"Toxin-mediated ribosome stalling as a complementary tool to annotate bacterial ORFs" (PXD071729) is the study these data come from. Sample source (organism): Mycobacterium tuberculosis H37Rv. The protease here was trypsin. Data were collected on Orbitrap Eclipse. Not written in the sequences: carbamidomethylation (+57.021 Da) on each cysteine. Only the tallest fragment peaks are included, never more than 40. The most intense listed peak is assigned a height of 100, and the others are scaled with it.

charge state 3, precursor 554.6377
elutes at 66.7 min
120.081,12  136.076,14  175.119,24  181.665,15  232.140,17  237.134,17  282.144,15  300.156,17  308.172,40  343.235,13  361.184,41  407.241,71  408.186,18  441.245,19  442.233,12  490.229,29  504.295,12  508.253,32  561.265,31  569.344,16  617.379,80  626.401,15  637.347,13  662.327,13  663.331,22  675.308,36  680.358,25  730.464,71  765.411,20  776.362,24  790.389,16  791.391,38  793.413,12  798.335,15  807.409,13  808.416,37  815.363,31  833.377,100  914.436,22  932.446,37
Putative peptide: VHAVPLIVGTNAEEGR, 99%
Modifications: none
Formula: C72H120N22O23
Theoretical neutral mass: 1660.8897 Da
Error: +1.0 ppm
Backbone bonds with an ion: 14 of 15
Protein match: Carboxylic ester hydrolase (lipT, O53488)
Protein positions: 315-330
Taxon: Mycobacterium tuberculosis
Observed mass: 1660.891 Da
Explained peaks: 175.119 y1; 232.140 y2; 237.134 b2; 308.172 b3; 361.184 y3; 407.241 b4; 408.186 y8-H2O^2; 490.229 y4; 504.295 b5; 561.265 y5; 617.379 b6; 675.308 y6; 730.464 b7; 776.362 y7; 815.363 y8-H2O; 833.377 y8; 914.436 y9-H2O; 932.446 y9